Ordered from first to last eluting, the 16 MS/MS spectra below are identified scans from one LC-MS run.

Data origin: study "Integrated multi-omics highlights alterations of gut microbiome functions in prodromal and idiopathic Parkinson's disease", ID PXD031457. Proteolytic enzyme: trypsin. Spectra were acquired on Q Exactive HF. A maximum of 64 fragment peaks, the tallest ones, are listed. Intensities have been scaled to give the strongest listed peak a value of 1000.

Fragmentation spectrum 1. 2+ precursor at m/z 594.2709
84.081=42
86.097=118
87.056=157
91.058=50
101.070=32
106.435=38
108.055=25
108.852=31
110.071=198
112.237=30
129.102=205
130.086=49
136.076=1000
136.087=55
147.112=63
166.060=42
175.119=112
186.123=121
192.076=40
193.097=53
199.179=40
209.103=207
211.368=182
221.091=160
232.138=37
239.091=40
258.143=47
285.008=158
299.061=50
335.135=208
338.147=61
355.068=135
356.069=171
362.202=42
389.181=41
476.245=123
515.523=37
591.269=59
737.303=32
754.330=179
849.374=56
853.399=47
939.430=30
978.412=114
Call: YGNVYDNSQK (prob. 99%)
Molecular formula: C51H74N14O19 | Intensity explained: 53% | Precursor neutral mass: 1186.527 Da
Fragment ions: 84.081 = immonium K-NH3, 87.056 = immonium N, 101.070 = immonium Q, 129.102 = y1-H2O, 130.086 = y1-NH3, 136.076 = immonium Y, 147.112 = y1, 193.097 = a2, 221.091 = b2, 258.143 = y2-NH3, 335.135 = b3, 362.202 = y3, 476.245 = y4, 591.269 = y5, 737.303 = y6-NH3, 754.330 = y6, 853.399 = y7

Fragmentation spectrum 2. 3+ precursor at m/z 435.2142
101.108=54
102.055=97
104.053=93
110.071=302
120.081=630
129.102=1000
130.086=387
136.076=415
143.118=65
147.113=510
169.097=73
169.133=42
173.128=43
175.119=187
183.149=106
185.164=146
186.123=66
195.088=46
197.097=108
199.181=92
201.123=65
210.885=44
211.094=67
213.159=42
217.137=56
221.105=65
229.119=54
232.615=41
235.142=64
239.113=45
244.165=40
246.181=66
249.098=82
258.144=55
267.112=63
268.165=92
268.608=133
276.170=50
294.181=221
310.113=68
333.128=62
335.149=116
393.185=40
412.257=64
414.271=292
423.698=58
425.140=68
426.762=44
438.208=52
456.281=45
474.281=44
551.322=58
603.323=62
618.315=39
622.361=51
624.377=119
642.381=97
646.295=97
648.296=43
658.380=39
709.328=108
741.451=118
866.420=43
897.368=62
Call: KDGHDEASGIFK (prob. 99%)
Molecular formula: C56H86N16O20 | Intensity explained: 52% | Precursor neutral mass: 1302.621 Da
Fragment ions: 101.108 = a1, 102.055 = immonium E, 110.071 = immonium H, 120.081 = immonium F, 129.102 = y1-H2O, 130.086 = y1-NH3, 147.113 = y1, 211.094 = b4-NH3++, 258.144 = int SGI, 268.608 = b5-NH3++, 276.170 = y2-H2O, 294.181 = y2, 310.113 = int DGH, 333.128 = b6-NH3++, 425.140 = int DGHD, 438.208 = b4, 551.322 = y5, 622.361 = y6, 866.420 = y8, 897.368 = b9

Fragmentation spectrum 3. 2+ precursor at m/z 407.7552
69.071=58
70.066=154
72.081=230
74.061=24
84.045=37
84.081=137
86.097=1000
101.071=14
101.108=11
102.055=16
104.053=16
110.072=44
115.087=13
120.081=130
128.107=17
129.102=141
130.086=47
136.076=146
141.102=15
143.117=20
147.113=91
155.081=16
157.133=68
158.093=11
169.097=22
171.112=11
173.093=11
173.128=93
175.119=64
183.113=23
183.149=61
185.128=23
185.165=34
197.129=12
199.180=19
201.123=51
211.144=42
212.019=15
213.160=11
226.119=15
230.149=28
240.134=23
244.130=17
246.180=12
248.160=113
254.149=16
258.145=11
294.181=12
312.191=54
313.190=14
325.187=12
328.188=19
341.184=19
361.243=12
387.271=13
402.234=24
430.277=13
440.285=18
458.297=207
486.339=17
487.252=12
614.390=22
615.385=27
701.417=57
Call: ISGVPITK (prob. 99%)
Molecular formula: C37H67N9O11 | Intensity explained: 73% | Precursor neutral mass: 813.496 Da
Fragment ions: 70.066 = immonium P, 72.081 = immonium V, 74.061 = immonium T, 84.081 = immonium K-NH3, 86.097 = immonium L/I, 101.108 = immonium K, 129.102 = y1-H2O, 130.086 = y1-NH3, 147.113 = y1, 173.128 = a2, 183.113 = b2-H2O, 183.149 = int PI-CO, 197.129 = int VP, 201.123 = b2, 211.144 = int PI, 226.119 = int SGV-H2O, 230.149 = a3, 240.134 = b3-H2O, 244.130 = int SGV, 248.160 = y2, 254.149 = int GVP, 258.145 = b3, 294.181 = int PIT-H2O, 312.191 = int PIT, 341.184 = int SGVP, 361.243 = y3, 440.285 = y4-H2O, 458.297 = y4, 614.390 = y6, 701.417 = y7

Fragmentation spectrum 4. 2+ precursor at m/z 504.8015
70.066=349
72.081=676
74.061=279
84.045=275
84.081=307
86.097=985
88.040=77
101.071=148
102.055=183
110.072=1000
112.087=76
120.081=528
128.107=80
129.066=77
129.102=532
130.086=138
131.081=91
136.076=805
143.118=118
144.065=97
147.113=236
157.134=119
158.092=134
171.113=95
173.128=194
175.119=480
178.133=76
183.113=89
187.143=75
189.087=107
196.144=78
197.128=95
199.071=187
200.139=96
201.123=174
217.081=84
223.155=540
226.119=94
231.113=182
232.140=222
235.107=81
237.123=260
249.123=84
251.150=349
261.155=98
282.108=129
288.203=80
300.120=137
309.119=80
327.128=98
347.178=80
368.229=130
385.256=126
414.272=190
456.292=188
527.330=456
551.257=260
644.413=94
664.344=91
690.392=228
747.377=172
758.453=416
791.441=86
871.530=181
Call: HLNTVVLGR (prob. 99%)
Molecular formula: C44H77N15O12 | Intensity explained: 39% | Precursor neutral mass: 1007.588 Da
Fragment ions: 72.081 = immonium V, 74.061 = immonium T, 86.097 = immonium L/I, 110.072 = immonium H, 112.087 = immonium R-NH3, 158.092 = y1-NH3, 175.119 = y1, 223.155 = a2, 232.140 = y2, 251.150 = b2, 347.178 = b3-H2O, 644.413 = y6, 758.453 = y7, 871.530 = y8

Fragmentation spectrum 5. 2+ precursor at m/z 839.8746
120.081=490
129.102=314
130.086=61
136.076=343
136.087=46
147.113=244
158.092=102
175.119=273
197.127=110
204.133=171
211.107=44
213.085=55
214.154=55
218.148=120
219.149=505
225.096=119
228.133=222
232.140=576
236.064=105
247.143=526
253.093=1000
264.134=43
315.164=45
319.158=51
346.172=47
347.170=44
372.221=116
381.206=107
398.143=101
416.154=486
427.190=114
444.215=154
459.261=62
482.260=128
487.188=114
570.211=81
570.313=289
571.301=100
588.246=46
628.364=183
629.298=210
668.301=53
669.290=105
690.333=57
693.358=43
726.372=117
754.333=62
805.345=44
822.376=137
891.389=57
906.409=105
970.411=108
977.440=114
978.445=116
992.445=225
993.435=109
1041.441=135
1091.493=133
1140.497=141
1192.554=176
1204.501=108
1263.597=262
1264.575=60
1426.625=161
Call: DHYATVTFDNAPDGR (prob. 99%)
Molecular formula: C72H103N21O26 | Intensity explained: 49% | Precursor neutral mass: 1677.735 Da
Fragment ions: 120.081 = immonium F, 136.076 = immonium Y, 158.092 = y1-NH3, 175.119 = y1, 213.085 = int PD, 225.096 = a2, 232.140 = y2, 253.093 = b2, 347.170 = y3, 398.143 = b3-H2O, 416.154 = b3, 427.190 = y4-NH3, 444.215 = y4, 487.188 = b4, 588.246 = b5, 629.298 = y6, 669.290 = b6-H2O, 891.389 = y8, 992.445 = y9, 1091.493 = y10, 1192.554 = y11, 1263.597 = y12

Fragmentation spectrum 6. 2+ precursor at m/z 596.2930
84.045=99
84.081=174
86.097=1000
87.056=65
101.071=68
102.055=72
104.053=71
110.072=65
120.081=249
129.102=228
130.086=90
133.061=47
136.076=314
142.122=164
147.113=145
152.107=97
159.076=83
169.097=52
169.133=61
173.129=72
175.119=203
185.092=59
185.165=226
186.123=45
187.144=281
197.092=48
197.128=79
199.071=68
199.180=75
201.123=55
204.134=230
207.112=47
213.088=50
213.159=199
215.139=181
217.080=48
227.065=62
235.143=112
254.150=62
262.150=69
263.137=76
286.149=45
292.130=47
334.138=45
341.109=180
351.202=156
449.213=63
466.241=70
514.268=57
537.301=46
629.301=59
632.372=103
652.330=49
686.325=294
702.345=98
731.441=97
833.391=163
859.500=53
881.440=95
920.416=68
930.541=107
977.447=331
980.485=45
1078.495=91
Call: LTGSFGYYQR (prob. 99%)
Molecular formula: C55H78N14O16 | Intensity explained: 49% | Precursor neutral mass: 1190.571 Da
Fragment ions: 84.045 = immonium Q-NH3, 86.097 = immonium L/I, 101.071 = immonium Q, 120.081 = immonium F, 136.076 = immonium Y, 159.076 = int TG, 175.119 = y1, 187.144 = a2, 197.128 = b2-H2O, 215.139 = b2, 254.150 = b3-H2O, 286.149 = y2-NH3, 292.130 = int YQ, 449.213 = y3-NH3, 466.241 = y3, 629.301 = y4, 686.325 = y5, 833.391 = y6, 920.416 = y7, 977.447 = y8, 1078.495 = y9

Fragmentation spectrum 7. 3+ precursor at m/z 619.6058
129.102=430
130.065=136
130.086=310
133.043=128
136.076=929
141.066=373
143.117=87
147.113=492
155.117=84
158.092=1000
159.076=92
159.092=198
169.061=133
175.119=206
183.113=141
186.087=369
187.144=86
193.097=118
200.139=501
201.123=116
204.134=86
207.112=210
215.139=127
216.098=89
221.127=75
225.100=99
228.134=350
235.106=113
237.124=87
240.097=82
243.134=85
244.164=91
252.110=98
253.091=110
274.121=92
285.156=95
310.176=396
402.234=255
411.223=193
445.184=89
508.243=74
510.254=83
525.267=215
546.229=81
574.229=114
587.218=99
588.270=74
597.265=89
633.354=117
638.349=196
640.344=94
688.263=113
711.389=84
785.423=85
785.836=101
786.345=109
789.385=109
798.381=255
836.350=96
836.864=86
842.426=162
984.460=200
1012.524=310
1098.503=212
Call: NATGYDHNWC[+57.0215]LNTYK (prob. 99%)
Molecular formula: C81H113N23O26S | Intensity explained: 64% | Precursor neutral mass: 1855.796 Da
Fragment ions: 129.102 = y1-H2O, 130.086 = y1-NH3, 133.043 = immonium C(cam), 136.076 = immonium Y, 141.066 = int TG-H2O, 147.113 = y1, 158.092 = a2, 159.076 = int TG, 159.092 = immonium W, 169.061 = b2-NH3, 186.087 = b2, 200.139 = int LN-CO, 216.098 = int NT, 225.100 = int DH-CO, 228.134 = int LN, 252.110 = int HN, 253.091 = int DH, 274.121 = int C[+57.0215]L, 310.176 = y2, 411.223 = y3, 508.243 = y4-NH3, 525.267 = y4, 638.349 = y5, 785.836 = y12++, 798.381 = y6, 984.460 = y7, 1098.503 = y8

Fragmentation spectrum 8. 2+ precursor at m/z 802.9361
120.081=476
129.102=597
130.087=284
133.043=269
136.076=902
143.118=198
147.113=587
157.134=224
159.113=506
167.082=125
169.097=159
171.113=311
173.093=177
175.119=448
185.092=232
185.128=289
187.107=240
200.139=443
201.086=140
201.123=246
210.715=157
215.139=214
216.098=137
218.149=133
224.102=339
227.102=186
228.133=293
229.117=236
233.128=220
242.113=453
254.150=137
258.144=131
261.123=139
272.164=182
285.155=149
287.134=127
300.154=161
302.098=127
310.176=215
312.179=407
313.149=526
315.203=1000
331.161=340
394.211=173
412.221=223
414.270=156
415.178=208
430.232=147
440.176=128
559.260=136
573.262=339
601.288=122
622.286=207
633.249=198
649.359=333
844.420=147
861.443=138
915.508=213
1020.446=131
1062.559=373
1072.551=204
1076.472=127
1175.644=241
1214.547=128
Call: GTTAVLFTNTANVPAK (prob. 90%)
Molecular formula: C71H117N19O23 | Intensity explained: 38% | Precursor neutral mass: 1603.858 Da
Fragment ions: 120.081 = immonium F, 129.102 = y1-H2O, 130.087 = y1-NH3, 147.113 = y1, 200.139 = y2-H2O, 201.123 = y2-NH3, 218.149 = y2, 242.113 = b3-H2O, 285.155 = int ANV, 287.134 = int NTA, 313.149 = b4-H2O, 315.203 = y3, 331.161 = b4, 412.221 = b5-H2O, 414.270 = y4, 430.232 = b5, 1062.559 = y10, 1175.644 = y11

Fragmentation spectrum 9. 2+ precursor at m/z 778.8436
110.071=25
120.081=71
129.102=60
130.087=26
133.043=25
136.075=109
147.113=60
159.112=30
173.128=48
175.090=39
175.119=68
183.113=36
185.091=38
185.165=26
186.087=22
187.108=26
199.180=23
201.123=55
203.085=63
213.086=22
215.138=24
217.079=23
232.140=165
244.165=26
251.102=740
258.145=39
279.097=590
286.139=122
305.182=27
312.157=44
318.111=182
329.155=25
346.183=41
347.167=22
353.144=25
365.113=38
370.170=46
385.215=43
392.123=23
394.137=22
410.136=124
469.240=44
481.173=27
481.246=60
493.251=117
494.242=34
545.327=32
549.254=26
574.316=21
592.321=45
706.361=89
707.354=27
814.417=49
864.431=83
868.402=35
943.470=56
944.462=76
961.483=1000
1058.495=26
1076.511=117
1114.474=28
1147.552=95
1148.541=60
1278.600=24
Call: DYMADPSANVFNGR (prob. 99%)
Molecular formula: C66H97N19O23S | Intensity explained: 77% | Precursor neutral mass: 1555.673 Da
Fragment ions: 120.081 = immonium F, 136.075 = immonium Y, 175.090 = int MA-CO, 175.119 = y1, 185.091 = int PS, 186.087 = int AN, 203.085 = int MA, 213.086 = int DP, 232.140 = y2, 251.102 = a2, 279.097 = b2, 318.111 = int MAD, 329.155 = y3-NH3, 346.183 = y3, 370.170 = int PSAN, 392.123 = b3-H2O, 410.136 = b3, 469.240 = int PSANV, 481.173 = b4, 481.246 = y9++, 493.251 = y4, 592.321 = y5, 706.361 = y6, 864.431 = y8, 943.470 = y9-H2O, 944.462 = y9-NH3, 961.483 = y9, 1058.495 = y10-H2O, 1076.511 = y10, 1147.552 = y11
Probable co-eluting peptide: ISELDMGYVDETGK (2+, m/z 778.86): 147.113 = y1, 201.123 = b2, 305.182 = y3, 549.254 = y5, 868.402 = y8, 1114.474 = y10

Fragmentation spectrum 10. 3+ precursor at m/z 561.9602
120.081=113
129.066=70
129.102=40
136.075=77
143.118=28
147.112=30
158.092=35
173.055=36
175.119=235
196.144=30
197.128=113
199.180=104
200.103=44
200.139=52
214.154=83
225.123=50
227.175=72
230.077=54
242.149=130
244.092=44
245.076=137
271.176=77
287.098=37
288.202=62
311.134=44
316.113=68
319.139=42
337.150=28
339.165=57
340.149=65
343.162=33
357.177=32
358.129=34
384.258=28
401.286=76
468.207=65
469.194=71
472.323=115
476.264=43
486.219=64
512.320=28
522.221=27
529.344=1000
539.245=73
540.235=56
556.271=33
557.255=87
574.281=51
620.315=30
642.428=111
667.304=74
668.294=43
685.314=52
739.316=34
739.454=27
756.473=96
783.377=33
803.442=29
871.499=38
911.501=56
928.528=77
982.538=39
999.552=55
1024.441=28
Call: QLDEAQAGDNIGALLR (prob. 99%)
Molecular formula: C70H118N22O26 | Intensity explained: 79% | Precursor neutral mass: 1682.859 Da
Fragment ions: 129.066 = int AG, 158.092 = y1-NH3, 173.055 = int GD, 175.119 = y1, 199.180 = int LL-CO, 200.103 = int AQ, 214.154 = a2, 225.123 = b2-NH3, 227.175 = int LL, 230.077 = int DN, 242.149 = b2, 244.092 = int AGD, 245.076 = int DE, 271.176 = y2-NH3, 287.098 = int GDN, 288.202 = y2, 316.113 = int DEA, 339.165 = b3-H2O, 340.149 = b3-NH3, 343.162 = int DNI, 357.177 = b3, 384.258 = y3-NH3, 401.286 = y3, 468.207 = b4-H2O, 469.194 = b4-NH3, 472.323 = y4, 486.219 = b4, 512.320 = y5-NH3, 529.344 = y5, 539.245 = b5-H2O, 557.255 = b5, 642.428 = y6, 667.304 = b6-H2O, 668.294 = b6-NH3, 685.314 = b6, 756.473 = y7, 871.499 = y8, 911.501 = y9-NH3, 928.528 = y9, 982.538 = y10-NH3, 999.552 = y10, 1024.441 = b10-H2O

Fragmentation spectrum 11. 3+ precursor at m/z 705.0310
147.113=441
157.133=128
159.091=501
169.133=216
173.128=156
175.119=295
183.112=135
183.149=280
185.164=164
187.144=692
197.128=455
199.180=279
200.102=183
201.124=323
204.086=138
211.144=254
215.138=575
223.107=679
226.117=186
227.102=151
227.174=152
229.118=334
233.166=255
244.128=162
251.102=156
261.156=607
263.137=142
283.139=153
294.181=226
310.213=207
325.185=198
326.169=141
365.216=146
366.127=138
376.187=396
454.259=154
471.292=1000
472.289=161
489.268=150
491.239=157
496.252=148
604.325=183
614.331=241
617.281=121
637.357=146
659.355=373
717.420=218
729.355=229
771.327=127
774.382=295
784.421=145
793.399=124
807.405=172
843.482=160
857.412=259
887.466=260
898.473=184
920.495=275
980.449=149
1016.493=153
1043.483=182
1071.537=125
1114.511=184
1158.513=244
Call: ITLTHAFNQAELDGMPINK (prob. 99%)
Molecular formula: C93H149N25O29S | Intensity explained: 38% | Precursor neutral mass: 2112.071 Da
Fragment ions: 147.113 = y1, 187.144 = a2, 197.128 = b2-H2O, 215.138 = b2, 244.128 = y2-NH3, 261.156 = y2, 310.213 = b3-H2O, 325.185 = int PIN, 454.259 = y4-NH3, 471.292 = y4, 637.357 = b6, 659.355 = y6, 774.382 = y7, 784.421 = b7, 887.466 = y8, 898.473 = b8, 1016.493 = y9

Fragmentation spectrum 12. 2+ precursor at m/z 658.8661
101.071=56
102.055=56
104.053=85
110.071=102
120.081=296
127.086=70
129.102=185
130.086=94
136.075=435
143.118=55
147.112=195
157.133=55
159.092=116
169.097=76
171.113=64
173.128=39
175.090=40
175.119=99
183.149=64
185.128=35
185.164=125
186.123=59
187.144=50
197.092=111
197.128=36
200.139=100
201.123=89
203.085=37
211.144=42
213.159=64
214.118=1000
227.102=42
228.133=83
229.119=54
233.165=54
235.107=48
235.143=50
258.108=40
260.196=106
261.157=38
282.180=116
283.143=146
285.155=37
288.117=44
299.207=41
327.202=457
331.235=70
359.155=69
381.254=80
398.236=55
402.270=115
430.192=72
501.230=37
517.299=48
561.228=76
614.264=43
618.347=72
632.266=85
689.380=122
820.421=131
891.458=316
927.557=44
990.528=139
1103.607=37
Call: VNLVAMATDAAIK (prob. 99%)
Molecular formula: C57H101N15O18S | Intensity explained: 62% | Precursor neutral mass: 1315.718 Da
Fragment ions: 104.053 = immonium M, 129.102 = y1-H2O, 130.086 = y1-NH3, 143.118 = int VA-CO, 147.112 = y1, 157.133 = int AI-CO, 171.113 = int VA, 175.090 = int AM-CO, 185.128 = int AI, 185.164 = int LV-CO, 186.123 = a2, 197.092 = b2-NH3, 200.139 = int NL-CO, 203.085 = int AM, 213.159 = int LV, 214.118 = b2, 228.133 = int NL, 258.108 = int DAA, 260.196 = y2, 288.117 = int ATD, 299.207 = a3, 327.202 = b3, 331.235 = y3, 359.155 = int ATDA, 398.236 = int NLVA, 402.270 = y4, 517.299 = y5, 618.347 = y6, 689.380 = y7, 820.421 = y8, 891.458 = y9, 990.528 = y10, 1103.607 = y11

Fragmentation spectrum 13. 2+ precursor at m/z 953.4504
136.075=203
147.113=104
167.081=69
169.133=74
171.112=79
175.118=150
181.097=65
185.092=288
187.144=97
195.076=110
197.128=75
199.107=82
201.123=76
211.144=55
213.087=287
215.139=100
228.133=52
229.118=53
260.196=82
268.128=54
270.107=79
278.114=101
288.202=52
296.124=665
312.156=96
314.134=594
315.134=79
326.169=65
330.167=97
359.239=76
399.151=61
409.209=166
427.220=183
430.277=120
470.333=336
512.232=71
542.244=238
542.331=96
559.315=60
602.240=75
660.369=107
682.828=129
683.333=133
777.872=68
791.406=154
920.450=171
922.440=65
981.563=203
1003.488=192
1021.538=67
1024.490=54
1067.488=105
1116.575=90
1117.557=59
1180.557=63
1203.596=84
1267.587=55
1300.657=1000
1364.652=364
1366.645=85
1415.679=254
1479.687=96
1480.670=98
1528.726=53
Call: DPTLDPSLM[+15.9949]EMTEAALR (prob. 99%)
Molecular formula: C79H132N20O30S2 | Intensity explained: 75% | Precursor neutral mass: 1904.886 Da
Fragment ions: 171.112 = int PT-CO, 175.118 = y1, 181.097 = int PT-H2O, 185.092 = a2, 187.144 = int TL-CO, 195.076 = b2-H2O, 197.128 = int TL-H2O, 199.107 = int PT, 201.123 = int SL, 213.087 = b2, 215.139 = int TL, 229.118 = int LD, 288.202 = y2, 296.124 = b3-H2O, 312.156 = int TLD-H2O, 314.134 = b3, 326.169 = int LDP, 330.167 = int TLD, 359.239 = y3, 409.209 = b4-H2O, 427.220 = b4, 430.277 = y4, 542.244 = b5, 559.315 = y5, 660.369 = y6, 682.828 = y12++, 683.333 = y12++ isotope, 791.406 = y7, 920.450 = y8, 1003.488 = y9-CH4SO, 1067.488 = y9, 1116.575 = y10-CH4SO, 1180.557 = y10, 1203.596 = y11-CH4SO, 1267.587 = y11, 1300.657 = y12-CH4SO, 1364.652 = y12, 1415.679 = y13-CH4SO, 1479.687 = y13

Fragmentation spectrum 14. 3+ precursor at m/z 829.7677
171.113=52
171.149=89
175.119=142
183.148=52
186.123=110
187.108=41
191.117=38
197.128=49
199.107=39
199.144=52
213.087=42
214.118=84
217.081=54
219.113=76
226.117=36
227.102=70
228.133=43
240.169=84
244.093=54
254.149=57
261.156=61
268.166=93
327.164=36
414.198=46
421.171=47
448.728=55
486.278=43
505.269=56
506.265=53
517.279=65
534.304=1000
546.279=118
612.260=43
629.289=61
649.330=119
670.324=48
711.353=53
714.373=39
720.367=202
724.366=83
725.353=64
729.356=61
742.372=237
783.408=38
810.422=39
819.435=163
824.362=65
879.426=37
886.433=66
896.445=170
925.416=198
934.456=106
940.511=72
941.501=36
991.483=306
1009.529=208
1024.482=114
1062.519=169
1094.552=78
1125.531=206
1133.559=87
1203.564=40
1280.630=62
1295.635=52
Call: VVPGTASTNLPGIFAAGDVADPVYR (prob. 99%)
Molecular formula: C112H175N29O35 | Intensity explained: 51% | Precursor neutral mass: 2486.281 Da
Fragment ions: 171.113 = int GI, 171.149 = a2, 175.119 = y1, 191.117 = int FA-CO, 197.128 = int VP, 199.144 = b2, 213.087 = int DP, 219.113 = int FA, 228.133 = int NL, 244.093 = int AGD, 254.149 = int VPG, 268.166 = int LPG, 327.164 = int PGTA, 414.198 = int PGTAS, 517.279 = y4-NH3, 534.304 = y4, 649.330 = y5, 720.367 = y6, 819.435 = y7, 934.456 = y8, 940.511 = b10, 991.483 = y9, 1062.519 = y10, 1133.559 = y11, 1280.630 = y12
Probable co-eluting peptide: TDFGLTVTYDWNAR (2+, m/z 829.89): 217.081 = b2, 421.171 = b4, 546.279 = y4, 925.416 = y7, 1024.482 = y8, 1125.531 = y9, 1295.635 = y11

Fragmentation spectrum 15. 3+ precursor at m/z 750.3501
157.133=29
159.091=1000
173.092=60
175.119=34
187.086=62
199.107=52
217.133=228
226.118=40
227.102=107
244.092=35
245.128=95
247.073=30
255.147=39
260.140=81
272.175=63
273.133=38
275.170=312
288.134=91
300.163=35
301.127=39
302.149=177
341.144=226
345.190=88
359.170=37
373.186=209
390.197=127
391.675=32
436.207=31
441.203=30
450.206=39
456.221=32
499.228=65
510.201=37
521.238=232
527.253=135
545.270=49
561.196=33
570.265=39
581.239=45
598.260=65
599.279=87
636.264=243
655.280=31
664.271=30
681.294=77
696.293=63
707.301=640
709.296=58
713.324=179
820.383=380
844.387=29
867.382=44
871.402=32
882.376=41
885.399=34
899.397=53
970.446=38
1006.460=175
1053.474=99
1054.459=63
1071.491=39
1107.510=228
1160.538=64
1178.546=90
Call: ATPFGAPENWATWLADMDGAK (prob. 99%)
Molecular formula: C102H145N25O31S | Intensity explained: 79% | Precursor neutral mass: 2248.028 Da
Fragment ions: 159.091 = immonium W, 173.092 = b2, 187.086 = y4-NH3++, 199.107 = int TP, 217.133 = int PF-CO, 226.118 = int GAP, 227.102 = int PE, 244.092 = int EN, 245.128 = int PF, 247.073 = int DM, 260.140 = int TW-CO, 273.133 = int NW-CO, 275.170 = y3, 288.134 = int TW, 301.127 = int NW, 302.149 = int PFG, 341.144 = int PEN, 359.170 = int WAT, 373.186 = int PFGA, 390.197 = y4, 456.221 = b5-H2O, 521.238 = y5, 545.270 = b6, 598.260 = int PENWA, 599.279 = int PFGAPE, 636.264 = y6, 707.301 = y7, 820.383 = y8, 885.399 = b9, 1006.460 = y9, 1053.474 = b10-H2O, 1054.459 = b10-NH3, 1071.491 = b10, 1107.510 = y10, 1160.538 = y11-H2O, 1178.546 = y11

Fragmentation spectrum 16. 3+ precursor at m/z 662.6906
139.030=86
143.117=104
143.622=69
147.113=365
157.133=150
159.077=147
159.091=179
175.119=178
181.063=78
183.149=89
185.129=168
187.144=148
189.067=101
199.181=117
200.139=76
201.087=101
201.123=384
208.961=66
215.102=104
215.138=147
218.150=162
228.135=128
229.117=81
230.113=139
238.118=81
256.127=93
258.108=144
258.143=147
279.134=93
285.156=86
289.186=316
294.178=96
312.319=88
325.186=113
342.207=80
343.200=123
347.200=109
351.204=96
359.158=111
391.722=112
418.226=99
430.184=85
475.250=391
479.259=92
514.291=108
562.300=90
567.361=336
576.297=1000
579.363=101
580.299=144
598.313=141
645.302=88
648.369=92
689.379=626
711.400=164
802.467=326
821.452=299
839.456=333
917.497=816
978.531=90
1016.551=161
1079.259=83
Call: QTLPASLAGMVDLITGEAAK (prob. 99%)
Molecular formula: C86H148N22O29S | Intensity explained: 70% | Precursor neutral mass: 1985.050 Da
Fragment ions: 147.113 = y1, 157.133 = int LA-CO, 159.077 = int AS, 185.129 = int LA, 187.144 = int TL-CO, 189.067 = int GM, 200.139 = y2-H2O, 201.087 = int EA, 201.123 = y2-NH3, 215.102 = int VD, 215.138 = int TL, 218.150 = y2, 229.117 = int DL, 230.113 = b2, 238.118 = int PAS-H2O, 256.127 = int PAS, 258.108 = int GEA, 289.186 = y3, 325.186 = b3-H2O, 343.200 = b3, 418.226 = y4, 475.250 = y5, 576.297 = y6, 580.299 = b6-H2O, 598.313 = b6, 689.379 = y7, 711.400 = b7, 802.467 = y8, 821.452 = b9-H2O, 839.456 = b9, 917.497 = y9, 1016.551 = y10